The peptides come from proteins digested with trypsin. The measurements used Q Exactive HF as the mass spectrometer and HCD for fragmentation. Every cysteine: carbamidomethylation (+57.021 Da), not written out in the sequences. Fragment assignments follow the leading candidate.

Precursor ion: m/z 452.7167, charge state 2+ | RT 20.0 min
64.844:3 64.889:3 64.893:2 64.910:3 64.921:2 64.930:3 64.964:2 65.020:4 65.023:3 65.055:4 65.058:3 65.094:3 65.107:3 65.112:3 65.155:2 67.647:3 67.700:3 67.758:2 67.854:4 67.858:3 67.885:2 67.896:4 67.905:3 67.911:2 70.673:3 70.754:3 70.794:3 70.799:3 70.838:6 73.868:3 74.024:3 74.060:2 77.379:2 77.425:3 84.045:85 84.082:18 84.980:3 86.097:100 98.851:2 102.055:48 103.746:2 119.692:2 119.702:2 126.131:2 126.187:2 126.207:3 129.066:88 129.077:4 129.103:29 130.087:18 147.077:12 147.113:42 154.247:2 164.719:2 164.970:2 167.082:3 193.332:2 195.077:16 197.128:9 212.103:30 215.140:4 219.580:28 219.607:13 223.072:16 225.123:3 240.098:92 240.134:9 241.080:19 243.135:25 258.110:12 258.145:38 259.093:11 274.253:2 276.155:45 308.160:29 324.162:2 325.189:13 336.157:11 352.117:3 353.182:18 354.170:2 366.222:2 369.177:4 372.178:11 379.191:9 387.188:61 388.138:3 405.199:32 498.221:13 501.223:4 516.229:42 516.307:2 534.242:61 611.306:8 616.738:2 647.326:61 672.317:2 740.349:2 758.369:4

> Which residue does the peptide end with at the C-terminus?
Lysine, K.

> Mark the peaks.
147.113	y1
276.155	y2
405.199	y3
534.242	y4
647.326	y5
258.110	b2
129.103	y1-H2O
130.087	y1-NH3
258.145	y2-H2O
387.188	y3-H2O
516.229	y4-H2O
379.191	y6-H2O^2
240.098	b2-H2O
241.080	b2-NH3
353.182	b3-H2O
354.170	b3-NH3
102.055	a1
215.140	int(LE-CO)
225.123	int(LE-H2O)
243.135	int(LE)
259.093	int(EE)
372.178	int(LEE)
388.138	int(EEE)
501.223	int(LEEE)
84.045	imm(E-H2O)
84.082	imm(K-NH3)
86.097	imm(L/I)

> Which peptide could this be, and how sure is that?
1) EQLEEEK | 99%

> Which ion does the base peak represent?
mz=86.097; ion=imm(L/I); description=the immonium ion of leucine or isoleucine

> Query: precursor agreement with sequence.
The theoretical m/z is 452.7165, which gives an error of +0.3 ppm.

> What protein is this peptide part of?
Troponin T, skeletal muscle (up, P19351), residues 170 to 176; number of other genes with the same peptide: 1.